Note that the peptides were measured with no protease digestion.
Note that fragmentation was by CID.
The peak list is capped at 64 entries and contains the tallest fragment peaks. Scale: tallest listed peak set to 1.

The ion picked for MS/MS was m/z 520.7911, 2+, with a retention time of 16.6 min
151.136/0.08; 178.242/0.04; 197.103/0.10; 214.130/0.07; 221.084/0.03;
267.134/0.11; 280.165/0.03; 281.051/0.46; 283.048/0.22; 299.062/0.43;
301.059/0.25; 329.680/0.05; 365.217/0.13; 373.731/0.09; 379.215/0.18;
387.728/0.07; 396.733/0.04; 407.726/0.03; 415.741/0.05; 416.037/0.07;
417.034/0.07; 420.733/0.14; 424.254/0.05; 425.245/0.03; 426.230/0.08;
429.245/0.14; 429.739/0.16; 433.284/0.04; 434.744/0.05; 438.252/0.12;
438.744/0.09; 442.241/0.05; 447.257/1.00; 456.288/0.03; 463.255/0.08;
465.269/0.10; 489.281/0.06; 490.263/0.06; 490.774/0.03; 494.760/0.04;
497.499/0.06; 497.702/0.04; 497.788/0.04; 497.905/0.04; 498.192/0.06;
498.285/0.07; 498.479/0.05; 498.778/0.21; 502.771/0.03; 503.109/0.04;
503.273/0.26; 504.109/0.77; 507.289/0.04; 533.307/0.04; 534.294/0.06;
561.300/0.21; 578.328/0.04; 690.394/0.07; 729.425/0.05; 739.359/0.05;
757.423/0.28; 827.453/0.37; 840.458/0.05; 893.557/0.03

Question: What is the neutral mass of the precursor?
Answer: Taking the proton mass 1.00728 off the m/z and then multiplying by 2 gives 1039.568 Da.

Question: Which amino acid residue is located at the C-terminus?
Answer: F (phenylalanine).

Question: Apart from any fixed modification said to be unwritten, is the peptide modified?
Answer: The answer is no.

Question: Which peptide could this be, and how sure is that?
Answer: GRHRAPVTF 99%

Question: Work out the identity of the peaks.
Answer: 827.453 [y7]; 757.423 [b7-NH3]; 561.300 [b5-NH3]; 379.215 [b7-NH3^2]; 429.739 [b8-NH3^2]; 429.245 [b8-H2O^2]; 438.252 [b8^2]; 267.134 [y2]; 197.103 [b2-NH3]; 463.255 [y4]; 387.728 [b7^2]; 214.130 [b2]; 690.394 [y6]; 490.263 [b4-NH3]; 489.281 [b4-H2O]; 534.294 [y5]; 329.680 [b6-NH3^2]; 507.289 [b4]; 578.328 [b5]